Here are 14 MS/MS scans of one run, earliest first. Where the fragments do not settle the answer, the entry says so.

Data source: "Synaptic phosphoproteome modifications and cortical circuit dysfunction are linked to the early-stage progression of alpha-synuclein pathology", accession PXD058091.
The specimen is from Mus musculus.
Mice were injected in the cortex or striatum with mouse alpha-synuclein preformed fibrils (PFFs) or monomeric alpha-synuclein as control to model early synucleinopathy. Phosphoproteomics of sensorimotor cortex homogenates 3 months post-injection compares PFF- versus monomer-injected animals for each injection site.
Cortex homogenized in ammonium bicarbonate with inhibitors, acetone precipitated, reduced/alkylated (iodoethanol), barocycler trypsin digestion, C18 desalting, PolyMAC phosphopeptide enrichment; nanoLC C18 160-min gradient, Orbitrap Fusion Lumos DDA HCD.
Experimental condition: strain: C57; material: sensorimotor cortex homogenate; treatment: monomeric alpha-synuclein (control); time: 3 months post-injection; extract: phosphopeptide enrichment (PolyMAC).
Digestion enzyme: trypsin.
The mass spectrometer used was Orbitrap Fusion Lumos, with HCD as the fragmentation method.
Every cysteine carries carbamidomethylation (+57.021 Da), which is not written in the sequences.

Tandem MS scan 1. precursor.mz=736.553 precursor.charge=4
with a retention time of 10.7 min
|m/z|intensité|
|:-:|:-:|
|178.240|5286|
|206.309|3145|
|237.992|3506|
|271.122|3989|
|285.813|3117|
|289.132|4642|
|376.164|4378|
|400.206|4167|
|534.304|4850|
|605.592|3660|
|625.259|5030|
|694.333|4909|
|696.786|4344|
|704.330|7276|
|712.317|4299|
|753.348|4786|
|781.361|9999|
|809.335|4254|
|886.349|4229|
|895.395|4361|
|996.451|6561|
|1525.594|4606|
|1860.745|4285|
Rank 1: CKSPT[Phospho]SDHVN[Deamidated]GHCTSPTSQSCSSGKR
Confidence in the match: 0.30
Close rivals: CKSPTSDHVNGHCTS[Phospho]PTSQSCSSGKR via the M+1 peak (confidence 0.15); something unlisted (confidence 0.55)
Assignments for the leading candidate: 271.12 = b2-H2O | 289.13 = b2 | 376.16 = b3 | 534.30 = y5 | 694.33 = y6 | 781.36 = y7 | 996.45 = y9

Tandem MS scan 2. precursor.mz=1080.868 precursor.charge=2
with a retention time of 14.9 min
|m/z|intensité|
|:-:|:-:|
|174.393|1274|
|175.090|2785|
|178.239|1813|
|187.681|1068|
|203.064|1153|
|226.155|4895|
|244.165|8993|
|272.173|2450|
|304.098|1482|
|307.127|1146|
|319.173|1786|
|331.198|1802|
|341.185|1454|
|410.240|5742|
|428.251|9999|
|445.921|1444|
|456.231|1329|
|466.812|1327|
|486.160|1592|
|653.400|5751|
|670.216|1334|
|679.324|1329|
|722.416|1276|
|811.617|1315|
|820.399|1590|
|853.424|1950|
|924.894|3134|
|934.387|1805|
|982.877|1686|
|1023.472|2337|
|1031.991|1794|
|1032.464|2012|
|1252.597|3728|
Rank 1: AMGDEDS[Phospho]GDS[Phospho]DTS[Phospho]PKPSPK
Confidence in the match: 0.40
Close rivals: AMGDEDSGDS[Phospho]DT[Phospho]S[Phospho]PKPSPK (confidence 0.25); AMGDEDS[Phospho]GDSDT[Phospho]S[Phospho]PKPSPK (confidence 0.10); something unlisted (confidence 0.25)
The peaks do not settle the modification site.
Assignments for the leading candidate: 175.09 = a2 | 226.16 = y2-H2O | 244.17 = y2 | 304.10 = internal-MGD | 331.20 = y3 | 410.24 = y4-H2O | 428.25 = y4 | 486.16 = b5-H2O | 653.40 = y6 | 722.42 = y7-H3PO4 | 820.40 = y7

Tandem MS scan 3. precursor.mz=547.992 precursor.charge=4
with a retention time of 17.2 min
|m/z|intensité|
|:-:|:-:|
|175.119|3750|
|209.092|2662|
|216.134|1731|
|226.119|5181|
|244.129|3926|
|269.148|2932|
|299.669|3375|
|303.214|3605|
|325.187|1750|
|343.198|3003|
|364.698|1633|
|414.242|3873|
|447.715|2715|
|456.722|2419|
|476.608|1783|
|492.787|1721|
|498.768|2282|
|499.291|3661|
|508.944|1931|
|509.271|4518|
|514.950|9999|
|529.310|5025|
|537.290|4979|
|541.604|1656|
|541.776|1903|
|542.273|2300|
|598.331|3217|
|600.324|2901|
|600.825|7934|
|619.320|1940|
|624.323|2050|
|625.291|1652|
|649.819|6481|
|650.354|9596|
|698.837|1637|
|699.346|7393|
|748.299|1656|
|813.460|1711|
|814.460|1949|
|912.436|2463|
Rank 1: FRVSEHSS[Phospho]PEEEASPHQR
Confidence in the match: 0.55
Close rivals: FRVSEHS[Phospho]SPEEEASPHQR (confidence 0.30); something unlisted (confidence 0.15)
The peaks do not settle the modification site.
Assignments for the leading candidate: 175.12 = y1 | 269.15 = y4^2 | 456.72 = b8-H3PO4^2 | 537.29 = y4 | 619.32 = b5 | 624.32 = y5 | 912.44 = b8-H3PO4

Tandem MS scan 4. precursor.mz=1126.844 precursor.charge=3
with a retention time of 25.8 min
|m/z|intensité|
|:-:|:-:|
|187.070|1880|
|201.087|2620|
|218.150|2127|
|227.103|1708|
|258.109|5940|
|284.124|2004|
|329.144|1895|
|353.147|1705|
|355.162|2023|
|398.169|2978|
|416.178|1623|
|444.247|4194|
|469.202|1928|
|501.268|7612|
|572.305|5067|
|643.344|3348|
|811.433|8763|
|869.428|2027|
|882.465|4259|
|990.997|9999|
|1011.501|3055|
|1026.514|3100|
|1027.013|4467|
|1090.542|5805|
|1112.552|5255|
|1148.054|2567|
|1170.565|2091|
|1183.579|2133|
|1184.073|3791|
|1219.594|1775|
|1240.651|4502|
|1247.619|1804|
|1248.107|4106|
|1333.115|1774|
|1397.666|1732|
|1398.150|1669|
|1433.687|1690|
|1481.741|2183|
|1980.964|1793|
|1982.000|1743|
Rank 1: AGEASAES[Phospho]TGAADGAAPEEGEAKKTEAPAAAGPEAK via the M+1 peak
Confidence in the match: 0.65
Close rivals: AGEASAEST[Phospho]GAADGAAPEEGEAKKTEAPAAAGPEAK via the M+1 peak (confidence 0.30)
The peaks do not settle the modification site.
Assignments for the leading candidate: 187.07 = internal-GE | 201.09 = internal-EA | 218.15 = y2 | 227.10 = internal-PE | 258.11 = b3 | 284.12 = internal-GPE | 329.14 = b4 | 355.16 = internal-AGPE | 398.17 = b5-H2O | 416.18 = b5 | 444.25 = y4 | 469.20 = b6-H2O | 501.27 = y5 | 572.31 = y6 | 643.34 = y7 | 811.43 = y9 | 869.43 = y18-NH3^2 | 882.47 = y10 | 991.00 = y20^2 | 1011.50 = y11 | 1026.51 = y21^2 | 1027.01 = y21^2 iso1 | 1090.54 = y23^2 | 1112.55 = y12 | 1148.05 = y24^2 | 1183.58 = y25^2 | 1184.07 = y25^2 iso1 | 1240.65 = y13 | 1247.62 = y27^2 | 1980.96 = y20

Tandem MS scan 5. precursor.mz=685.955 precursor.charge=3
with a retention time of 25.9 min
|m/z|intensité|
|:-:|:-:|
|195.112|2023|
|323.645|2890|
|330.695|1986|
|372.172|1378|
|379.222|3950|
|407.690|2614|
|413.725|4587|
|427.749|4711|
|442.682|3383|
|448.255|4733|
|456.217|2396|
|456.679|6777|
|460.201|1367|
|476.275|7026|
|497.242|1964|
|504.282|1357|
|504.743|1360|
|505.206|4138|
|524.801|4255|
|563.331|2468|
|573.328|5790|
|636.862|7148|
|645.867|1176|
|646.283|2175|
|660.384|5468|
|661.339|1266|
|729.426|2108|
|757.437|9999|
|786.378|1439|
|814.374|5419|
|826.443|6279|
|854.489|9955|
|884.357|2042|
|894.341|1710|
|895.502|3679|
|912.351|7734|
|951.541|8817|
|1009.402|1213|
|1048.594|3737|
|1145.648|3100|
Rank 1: TS[Phospho]SKESS[Phospho]PVPS[Phospho]PTLDRK
Confidence in the match: 0.15
Close rivals: TSSKES[Phospho]S[Phospho]PVPS[Phospho]PTLDRK (confidence 0.10); TSS[Phospho]KESS[Phospho]PVPS[Phospho]PTLDRK (confidence 0.10); T[Phospho]SSKESS[Phospho]PVPS[Phospho]PTLDRK (confidence 0.05); something unlisted (confidence 0.60)
The peaks do not settle the modification site.
Assignments for the leading candidate: 448.26 = y8-H3PO4^2 | 497.24 = y8^2 | 729.43 = y6 | 895.50 = y8-H3PO4

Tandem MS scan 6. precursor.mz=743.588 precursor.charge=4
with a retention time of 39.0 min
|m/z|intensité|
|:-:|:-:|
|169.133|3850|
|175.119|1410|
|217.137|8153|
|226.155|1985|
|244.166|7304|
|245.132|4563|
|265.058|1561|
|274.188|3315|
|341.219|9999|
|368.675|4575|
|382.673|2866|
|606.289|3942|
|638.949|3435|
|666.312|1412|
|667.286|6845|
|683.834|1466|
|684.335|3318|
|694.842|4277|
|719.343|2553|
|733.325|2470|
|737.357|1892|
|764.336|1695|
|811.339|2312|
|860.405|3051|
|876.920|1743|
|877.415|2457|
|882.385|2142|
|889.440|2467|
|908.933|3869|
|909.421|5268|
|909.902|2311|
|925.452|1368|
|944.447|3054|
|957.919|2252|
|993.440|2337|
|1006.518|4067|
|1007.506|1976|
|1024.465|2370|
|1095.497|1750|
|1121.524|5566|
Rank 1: YRDYS[Phospho]PPYAPSHQQYSSSHNAPLPK via the M+1 peak
Confidence in the match: 0.45
Close rivals: something unlisted (confidence 0.55)
Assignments: 226.16 = y2-H2O | 244.17 = y2 | 382.67 = b6-H3PO4^2 | 667.29 = b5-H3PO4 | 764.34 = b6-H3PO4 | 889.44 = y16^2 | 1024.47 = b8-H3PO4 | 1095.50 = b9-H3PO4

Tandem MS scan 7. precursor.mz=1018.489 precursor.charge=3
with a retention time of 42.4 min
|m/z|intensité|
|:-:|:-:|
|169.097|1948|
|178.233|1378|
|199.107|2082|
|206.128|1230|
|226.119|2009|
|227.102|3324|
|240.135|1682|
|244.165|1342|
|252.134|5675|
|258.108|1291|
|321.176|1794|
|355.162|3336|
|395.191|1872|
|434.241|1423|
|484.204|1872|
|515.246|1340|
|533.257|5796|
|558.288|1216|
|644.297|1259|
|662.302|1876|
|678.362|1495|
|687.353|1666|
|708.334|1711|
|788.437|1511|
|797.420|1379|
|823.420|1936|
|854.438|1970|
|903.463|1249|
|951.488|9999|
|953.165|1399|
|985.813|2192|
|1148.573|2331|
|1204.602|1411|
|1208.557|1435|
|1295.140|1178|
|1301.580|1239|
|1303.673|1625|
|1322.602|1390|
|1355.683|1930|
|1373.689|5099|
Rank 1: T[Phospho]PALS[Phospho]PQRPLTTQQPQSGTLKEPDSSK via the M+1 peak
Confidence in the match: 0.40
Close rivals: TPALS[Phospho]PQRPLT[Phospho]TQQPQSGTLKEPDSSK via the M+1 peak (confidence 0.20); TPALS[Phospho]PQRPLTT[Phospho]QQPQSGTLKEPDSSK via the M+1 peak (confidence 0.15); something unlisted (confidence 0.25)
The peaks do not settle the modification site.
Assignments for the leading candidate: 252.13 = b3-H3PO4 | 321.18 = y3 | 515.25 = y5-H2O | 533.26 = y5 | 644.30 = y6-H2O | 662.30 = y6 | 687.35 = y13^2 | 903.46 = y8 | 1148.57 = y11 | 1322.60 = b11 | 1355.68 = y13-H2O | 1373.69 = y13

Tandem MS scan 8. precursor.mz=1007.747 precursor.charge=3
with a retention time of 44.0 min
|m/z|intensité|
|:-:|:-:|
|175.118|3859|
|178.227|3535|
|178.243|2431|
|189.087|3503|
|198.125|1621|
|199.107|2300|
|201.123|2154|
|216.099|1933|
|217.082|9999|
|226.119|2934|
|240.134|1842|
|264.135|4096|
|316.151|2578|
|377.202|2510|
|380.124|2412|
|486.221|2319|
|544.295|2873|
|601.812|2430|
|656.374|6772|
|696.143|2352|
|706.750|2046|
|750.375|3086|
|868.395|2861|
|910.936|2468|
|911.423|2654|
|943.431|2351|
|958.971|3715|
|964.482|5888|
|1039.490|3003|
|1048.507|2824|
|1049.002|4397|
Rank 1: SEVTS[Phospho]QSGLS[Phospho]NS[Phospho]SDSLDSSTRPPSVTR
Confidence in the match: 0.15
Close rivals: SEVTS[Phospho]QSGLSNS[Phospho]SDS[Phospho]LDSSTRPPSVTR (confidence 0.15); SEVTS[Phospho]QS[Phospho]GLSNS[Phospho]SDSLDSSTRPPSVTR (confidence 0.15); SEVTS[Phospho]QSGLSNS[Phospho]S[Phospho]DSLDSSTRPPSVTR (confidence 0.05); something unlisted (confidence 0.50)
The peaks do not settle the modification site.
Assignments for the leading candidate: 175.12 = y1 | 189.09 = a2 | 217.08 = b2 | 316.15 = b3 | 486.22 = b5-H3PO4 | 544.30 = y10^2 | 601.81 = y11^2 | 656.37 = y6 | 750.38 = y14-H2O^2 | 943.43 = y17^2

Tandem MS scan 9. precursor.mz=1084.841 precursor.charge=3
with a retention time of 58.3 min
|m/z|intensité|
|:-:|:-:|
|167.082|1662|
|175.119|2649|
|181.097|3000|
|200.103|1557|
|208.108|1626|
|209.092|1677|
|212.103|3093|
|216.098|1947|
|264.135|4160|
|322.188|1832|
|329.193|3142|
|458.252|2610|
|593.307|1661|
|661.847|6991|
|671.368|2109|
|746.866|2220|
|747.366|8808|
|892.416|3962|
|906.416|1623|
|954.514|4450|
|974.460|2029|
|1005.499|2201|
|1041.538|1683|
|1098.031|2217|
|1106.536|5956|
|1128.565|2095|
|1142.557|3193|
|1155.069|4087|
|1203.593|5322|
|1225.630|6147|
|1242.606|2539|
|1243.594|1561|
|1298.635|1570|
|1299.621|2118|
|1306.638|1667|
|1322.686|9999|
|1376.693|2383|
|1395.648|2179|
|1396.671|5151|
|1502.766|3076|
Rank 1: GTPVHTPKES[Phospho]PAGTPNPT[Phospho]PPSSPSVGGVPWR via the M+1 peak
Confidence in the match: 0.35
Close rivals: GTPVHTPKESPAGT[Phospho]PNPT[Phospho]PPSSPSVGGVPWR via the M+1 peak (confidence 0.30); GTPVHTPKES[Phospho]PAGT[Phospho]PNPTPPSSPSVGGVPWR via the M+1 peak (confidence 0.10); something unlisted (confidence 0.25)
The peaks do not settle the modification site.
Assignments for the leading candidate: 175.12 = y1 | 458.25 = y3 | 593.31 = b6 | 661.85 = y13^2 | 671.37 = y6 | 906.42 = y17^2 | 954.51 = y9 | 1041.54 = y10 | 1128.57 = y11 | 1225.63 = y12 | 1322.69 = y13 | 1502.77 = y15-H3PO4

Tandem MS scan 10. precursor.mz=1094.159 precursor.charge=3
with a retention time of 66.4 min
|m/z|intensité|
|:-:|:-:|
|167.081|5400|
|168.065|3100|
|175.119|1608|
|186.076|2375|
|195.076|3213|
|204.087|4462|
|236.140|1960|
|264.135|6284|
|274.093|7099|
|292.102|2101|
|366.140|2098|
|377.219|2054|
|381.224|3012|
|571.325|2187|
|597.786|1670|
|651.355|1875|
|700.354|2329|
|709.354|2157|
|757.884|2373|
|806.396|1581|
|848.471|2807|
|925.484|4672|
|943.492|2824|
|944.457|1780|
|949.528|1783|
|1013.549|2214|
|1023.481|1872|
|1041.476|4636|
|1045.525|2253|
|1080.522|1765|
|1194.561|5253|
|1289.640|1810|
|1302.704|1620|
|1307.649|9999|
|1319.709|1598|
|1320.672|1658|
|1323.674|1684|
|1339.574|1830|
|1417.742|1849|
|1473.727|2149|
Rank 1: VKEVHDELEDLPS[Phospho]PPPPLS[Phospho]PPPTTS[Phospho]PHK
Confidence in the match: 0.70
Close rivals: VKEVHDELEDLPS[Phospho]PPPPLS[Phospho]PPPT[Phospho]TSPHK (confidence 0.10); VKEVHDELEDLPS[Phospho]PPPPLS[Phospho]PPPTT[Phospho]SPHK (confidence 0.10)
The peaks do not settle the modification site.
Assignments for the leading candidate: 381.22 = y3 | 597.79 = b10^2 | 709.35 = y13-H3PO4^2 | 806.40 = y15-H3PO4^2 | 943.49 = y9-H3PO4 | 1041.48 = y9 | 1194.56 = b10 | 1289.64 = b11-H2O | 1307.65 = b11 | 1473.73 = b13-H3PO4

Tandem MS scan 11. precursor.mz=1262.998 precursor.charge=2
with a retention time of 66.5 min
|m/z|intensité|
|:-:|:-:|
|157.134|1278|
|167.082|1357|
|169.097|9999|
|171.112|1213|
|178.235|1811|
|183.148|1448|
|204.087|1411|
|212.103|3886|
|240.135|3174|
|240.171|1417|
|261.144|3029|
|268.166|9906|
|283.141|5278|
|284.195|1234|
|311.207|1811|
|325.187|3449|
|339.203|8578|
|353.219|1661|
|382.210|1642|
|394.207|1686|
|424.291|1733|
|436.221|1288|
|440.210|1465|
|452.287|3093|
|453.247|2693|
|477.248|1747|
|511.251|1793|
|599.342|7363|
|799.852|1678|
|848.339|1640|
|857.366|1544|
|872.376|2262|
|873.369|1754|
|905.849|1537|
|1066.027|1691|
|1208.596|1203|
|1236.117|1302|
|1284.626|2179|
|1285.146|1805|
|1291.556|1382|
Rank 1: EKEAAGGNDS[Phospho]SGAT[Phospho]S[Phospho]PINPAVALE
Confidence in the match: 0.20
Close rivals: EKEAAGGNDS[Phospho]S[Phospho]GATS[Phospho]PINPAVALE (confidence 0.20); EKEAAGGNDSS[Phospho]GAT[Phospho]S[Phospho]PINPAVALE (confidence 0.15); something unlisted (confidence 0.45)
The peaks do not settle the modification site.
Assignments for the leading candidate: 240.14 = b2-H2O | 261.14 = y2 | 440.21 = b4-H2O | 511.25 = b5-H2O | 599.34 = y6 | 872.38 = b9

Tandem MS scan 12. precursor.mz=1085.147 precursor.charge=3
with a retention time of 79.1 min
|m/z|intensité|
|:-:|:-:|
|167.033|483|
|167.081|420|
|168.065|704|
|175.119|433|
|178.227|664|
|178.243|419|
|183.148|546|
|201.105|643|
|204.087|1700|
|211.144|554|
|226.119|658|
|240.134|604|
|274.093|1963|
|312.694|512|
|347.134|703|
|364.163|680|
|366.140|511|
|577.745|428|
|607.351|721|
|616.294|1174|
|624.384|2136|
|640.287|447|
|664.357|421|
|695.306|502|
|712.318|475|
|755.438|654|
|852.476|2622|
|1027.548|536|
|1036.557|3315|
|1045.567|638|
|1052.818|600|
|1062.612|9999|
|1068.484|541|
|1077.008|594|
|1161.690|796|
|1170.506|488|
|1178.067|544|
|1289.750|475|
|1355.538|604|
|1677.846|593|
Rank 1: QRGS[Phospho]WDSQQDGSGYESDGAVPLPMPGPVVR via the M+1 peak
Confidence in the match: 0.40
Close rivals: QRGSWDS[Phospho]QQDGSGYESDGAVPLPMPGPVVR via the M+1 peak (confidence 0.20); QRGSWDSQQDGSGYES[Phospho]DGAVPLPMPGPVVR via the M+1 peak (confidence 0.10); QRGSWDSQQDGSGY[Phospho]ESDGAVPLPMPGPVVR via the M+1 peak (confidence 0.10); something unlisted (confidence 0.20)
The peaks do not settle the modification site.
Assignments for the leading candidate: 175.12 = y1 | 183.15 = internal-PL-CO | 211.14 = internal-PL | 312.69 = y6^2 | 607.35 = y6-NH3 | 624.38 = y6 | 712.32 = b6-H3PO4 | 755.44 = y7 | 852.48 = y8 | 1045.57 = y10-NH3 | 1062.61 = y10 | 1161.69 = y11 | 1170.51 = b10-H3PO4 | 1289.75 = y13

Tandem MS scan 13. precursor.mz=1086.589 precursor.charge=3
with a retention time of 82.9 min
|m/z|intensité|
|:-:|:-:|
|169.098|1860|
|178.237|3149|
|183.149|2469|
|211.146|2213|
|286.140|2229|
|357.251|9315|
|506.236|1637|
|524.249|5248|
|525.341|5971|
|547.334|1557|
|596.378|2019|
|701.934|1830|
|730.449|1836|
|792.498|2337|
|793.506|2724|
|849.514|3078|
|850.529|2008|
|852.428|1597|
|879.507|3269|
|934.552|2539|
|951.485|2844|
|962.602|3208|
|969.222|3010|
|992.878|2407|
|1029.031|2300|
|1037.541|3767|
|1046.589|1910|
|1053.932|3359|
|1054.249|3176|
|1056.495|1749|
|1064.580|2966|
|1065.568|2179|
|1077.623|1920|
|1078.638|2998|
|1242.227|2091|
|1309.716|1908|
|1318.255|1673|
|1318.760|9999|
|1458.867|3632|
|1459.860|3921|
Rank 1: GQS[Phospho]PTAPGPTKDQGAVLLGPVKDLGPVAPAPIK via the M+1 peak
Confidence in the match: 0.65
Close rivals: GQSPT[Phospho]APGPTKDQGAVLLGPVKDLGPVAPAPIK via the M+1 peak (confidence 0.20); GQSPTAPGPT[Phospho]KDQGAVLLGPVKDLGPVAPAPIK via the M+1 peak (confidence 0.05)
The peaks do not settle the modification site.
Assignments for the leading candidate: 286.14 = internal-DLG | 357.25 = y3 | 524.25 = b6-H3PO4 | 525.34 = y5 | 596.38 = y6 | 792.50 = y8 | 793.51 = y8 iso1 | 849.51 = y9 | 962.60 = y10 | 1077.62 = y11 | 1318.26 = y27^2 | 1318.76 = y27^2 iso1 | 1458.87 = y15 | 1459.86 = y15 iso1

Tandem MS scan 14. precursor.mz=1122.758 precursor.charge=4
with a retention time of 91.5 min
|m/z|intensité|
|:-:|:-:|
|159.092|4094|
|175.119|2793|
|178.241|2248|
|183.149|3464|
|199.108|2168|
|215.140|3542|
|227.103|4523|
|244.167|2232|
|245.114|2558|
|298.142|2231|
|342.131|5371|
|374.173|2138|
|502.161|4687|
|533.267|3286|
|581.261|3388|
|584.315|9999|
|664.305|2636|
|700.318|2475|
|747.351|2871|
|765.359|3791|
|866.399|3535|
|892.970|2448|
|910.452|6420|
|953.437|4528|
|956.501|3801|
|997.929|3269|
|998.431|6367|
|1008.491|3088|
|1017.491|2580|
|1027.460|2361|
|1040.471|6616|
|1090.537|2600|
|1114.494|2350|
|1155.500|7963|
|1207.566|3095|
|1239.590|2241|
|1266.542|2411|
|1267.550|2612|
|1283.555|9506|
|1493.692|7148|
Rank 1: EIAS[Phospho]PSSPVKVEVTITDQALESMPEDCPIQDSSTTMQTER via the M+1 peak
Confidence in the match: 0.40
Close rivals: EIASPSS[Phospho]PVKVEVTITDQALESMPEDCPIQDSSTTMQTER via the M+1 peak (confidence 0.30); EIASPS[Phospho]SPVKVEVTITDQALESMPEDCPIQDSSTTMQTER via the M+1 peak (confidence 0.10); something unlisted (confidence 0.20)
The peaks do not settle the modification site.
Assignments for the leading candidate: 175.12 = y1 | 199.11 = internal-PE-CO | 215.14 = a2 | 227.10 = internal-PE | 342.13 = internal-PED | 374.17 = y6-H2O^2 | 502.16 = internal-PEDC | 533.27 = y4 | 664.31 = y5 | 747.35 = y13^2 | 765.36 = y6 | 866.40 = y7 | 953.44 = y8 | 997.93 = y17^2 | 998.43 = y17^2 iso1 | 1008.49 = b19-NH3^2 | 1040.47 = y9 | 1155.50 = y10 | 1266.54 = y11-NH3 | 1267.55 = y11-NH3 iso1 | 1283.56 = y11 | 1493.69 = y13